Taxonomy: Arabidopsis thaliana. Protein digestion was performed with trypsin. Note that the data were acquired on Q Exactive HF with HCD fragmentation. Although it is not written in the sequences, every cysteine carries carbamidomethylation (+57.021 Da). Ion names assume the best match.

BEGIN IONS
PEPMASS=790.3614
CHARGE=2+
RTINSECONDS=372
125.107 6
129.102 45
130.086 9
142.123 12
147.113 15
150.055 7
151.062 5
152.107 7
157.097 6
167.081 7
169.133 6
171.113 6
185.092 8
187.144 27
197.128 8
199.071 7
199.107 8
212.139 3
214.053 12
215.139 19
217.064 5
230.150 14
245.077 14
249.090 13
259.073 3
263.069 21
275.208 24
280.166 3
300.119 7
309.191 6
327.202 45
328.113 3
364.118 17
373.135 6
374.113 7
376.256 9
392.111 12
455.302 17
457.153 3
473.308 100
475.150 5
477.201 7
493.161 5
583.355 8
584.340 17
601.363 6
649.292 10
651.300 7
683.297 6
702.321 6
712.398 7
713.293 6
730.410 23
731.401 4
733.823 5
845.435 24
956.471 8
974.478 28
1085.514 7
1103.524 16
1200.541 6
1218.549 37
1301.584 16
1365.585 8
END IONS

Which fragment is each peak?
m/z 473.308: y4
m/z 327.202: int(PTK)
m/z 129.102: y1-H2O
m/z 1218.549: y10
m/z 974.478: y8
m/z 187.144: a2
m/z 275.208: y2
m/z 845.435: y7
m/z 730.410: y6
m/z 263.069: int(M[Oxidation]D)
m/z 215.139: b2
m/z 584.340: y5-NH3
m/z 455.302: y4-H2O
m/z 364.118: int(TM[Oxidation]D)
m/z 1301.584: y11-CH4SO
m/z 1103.524: y9
m/z 147.113: y1
m/z 230.150: int(TK)
m/z 245.077: int(DE)
m/z 249.090: int(TM[Oxidation])
m/z 392.111: int(M[Oxidation]DE)
m/z 376.256: y3
m/z 130.086: y1-NH3
m/z 199.107: int(PT)
m/z 197.128: b2-H2O
m/z 583.355: y5-H2O
m/z 956.471: y8-H2O
m/z 1365.585: y11
m/z 651.300: y11-CH4SO 2+
m/z 1085.514: y9-H2O
m/z 477.201: b4
m/z 712.398: y6-H2O
m/z 373.135: int(DEQ)
m/z 309.191: int(PTK-H2O)
m/z 601.363: y5
m/z 683.297: y11 2+
m/z 171.113: int(PT-CO)
m/z 1200.541: y10-H2O
m/z 493.161: int(TM[Oxidation]DE)
m/z 733.823: y12 2+
m/z 212.139: int(TK-H2O)

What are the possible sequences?
LTM[Oxidation]DEEDEQPTKK
Assignment confidence: confident

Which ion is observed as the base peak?
m/z 473.308, ion y4, the last 4 residues (PTKK), charge 1+.

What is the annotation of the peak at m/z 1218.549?
At m/z 1218.549: y10, corresponding to the last 10 residues (DEEDEQPTKK), charge 1+.

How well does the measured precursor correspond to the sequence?
Expected m/z 790.3614; deviation 0.0 ppm.